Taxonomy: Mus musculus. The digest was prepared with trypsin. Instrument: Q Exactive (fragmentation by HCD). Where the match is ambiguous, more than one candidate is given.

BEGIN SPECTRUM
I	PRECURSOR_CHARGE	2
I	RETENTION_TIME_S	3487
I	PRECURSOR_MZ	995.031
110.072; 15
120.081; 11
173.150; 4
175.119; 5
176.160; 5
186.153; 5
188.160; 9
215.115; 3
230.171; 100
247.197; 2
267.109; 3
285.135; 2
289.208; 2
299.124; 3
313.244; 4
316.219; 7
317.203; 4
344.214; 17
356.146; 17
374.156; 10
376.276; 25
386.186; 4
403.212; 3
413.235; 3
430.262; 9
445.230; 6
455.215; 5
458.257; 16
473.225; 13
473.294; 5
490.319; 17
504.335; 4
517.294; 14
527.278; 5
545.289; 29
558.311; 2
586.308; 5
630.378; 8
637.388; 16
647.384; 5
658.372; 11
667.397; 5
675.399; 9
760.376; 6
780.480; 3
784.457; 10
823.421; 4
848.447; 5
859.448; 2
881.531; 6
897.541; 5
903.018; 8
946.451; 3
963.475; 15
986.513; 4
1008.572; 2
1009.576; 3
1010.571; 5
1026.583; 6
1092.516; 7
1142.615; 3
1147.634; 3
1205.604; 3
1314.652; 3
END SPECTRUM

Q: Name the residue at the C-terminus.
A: The residue is lysine (K).

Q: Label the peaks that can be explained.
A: 120.08 immonium F | 230.17 tag ion | 316.22 a1+ | 344.21 b1+ | 376.28 y1+ | 430.26 a2+ | 458.26 b2+ | 473.29 y2-NH3+ | 490.32 y2+ | 517.29 a3+ | 527.28 b3-H2O+ | 545.29 b3+ | 630.38 a4+ | 637.39 y3+ | 658.37 b4+ | 784.46 y4+ | 823.42 y11++ | 848.45 b5+ | 897.54 y5+ | 946.45 b6-NH3+ | 963.48 b6+ | 986.51 precursor-NH3++ | 1008.57 y6-H2O+ | 1009.58 y6-H2O+ iso1 | 1026.58 y6+ | 1092.52 b7+ | 1205.60 b8+ | 1314.65 y8-NH3+

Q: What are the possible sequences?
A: (+229.16)-NNSIW(+3.99)DELFFNK(+229.16) (very likely)

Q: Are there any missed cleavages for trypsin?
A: No missed cleavages.

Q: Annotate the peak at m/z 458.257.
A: The peak at m/z 458.257 belongs to b2+, i.e. the first 2 residues (NN), charge 1+.

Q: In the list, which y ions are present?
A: y1, y2, y3, y4, y5, y6 and y11.